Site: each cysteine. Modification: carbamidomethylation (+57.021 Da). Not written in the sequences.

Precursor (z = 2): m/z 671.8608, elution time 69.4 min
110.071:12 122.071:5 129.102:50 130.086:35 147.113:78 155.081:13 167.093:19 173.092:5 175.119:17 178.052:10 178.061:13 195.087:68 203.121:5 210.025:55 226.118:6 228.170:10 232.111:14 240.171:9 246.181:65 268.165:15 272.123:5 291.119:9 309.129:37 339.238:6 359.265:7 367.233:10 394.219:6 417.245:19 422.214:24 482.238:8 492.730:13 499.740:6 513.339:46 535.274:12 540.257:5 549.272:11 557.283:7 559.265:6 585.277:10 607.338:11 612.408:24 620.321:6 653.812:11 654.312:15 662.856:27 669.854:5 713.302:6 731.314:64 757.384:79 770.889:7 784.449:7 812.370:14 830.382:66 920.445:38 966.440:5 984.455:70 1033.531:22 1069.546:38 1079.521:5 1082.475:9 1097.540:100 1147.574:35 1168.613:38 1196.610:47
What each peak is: y1 +K at 147.11; y2 +V at 246.18; y3 +L at 359.27; y5 +PG at 513.34; y6 +V at 612.41; y8 +GD at 784.45; y12²⁺ at 607.34; b3 +EAA at 272.12; b5 +MR at 559.27; b7 +GD at 731.31; b8 +V at 830.38; b10 +PG at 984.46; b10²⁺ at 492.73; b11 +L at 1097.54; b11²⁺ at 549.27; b12 +V at 1196.61; y1-H2O at 129.10; y1-NH3 at 130.09; y2-H2O at 228.17; b7-H2O at 713.30; b8-H2O at 812.37; b10-H2O at 966.44; b11-H2O at 1079.52; a2 at 173.09; a11 at 1069.55; a12 at 1168.61; p-H2O²⁺ at 662.86; internal PG at 155.08; internal PGL at 268.17; internal VPGL at 367.23
First choice: EAAMRGDVPGLVK (secure)
Modified residues: none
Precursor error: -0.3 ppm
Intensity explained: 60%
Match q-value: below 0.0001
From protein: Small ribosomal subunit protein uS14 (rpsN, Q9HWE8)
Organism: Pseudomonas aeruginosa
Residues the ladder does not order: M4-R5, G6-D7, P9-G10

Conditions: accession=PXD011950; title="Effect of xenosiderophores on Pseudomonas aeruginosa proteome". This sample is of Pseudomonas aeruginosa PAO1 origin. Conditions of this sample: strain: PAO1; material: cell lysate; medium: iron-starvation medium. Protein cleavage by trypsin. The experiment used Q Exactive as its mass spectrometer.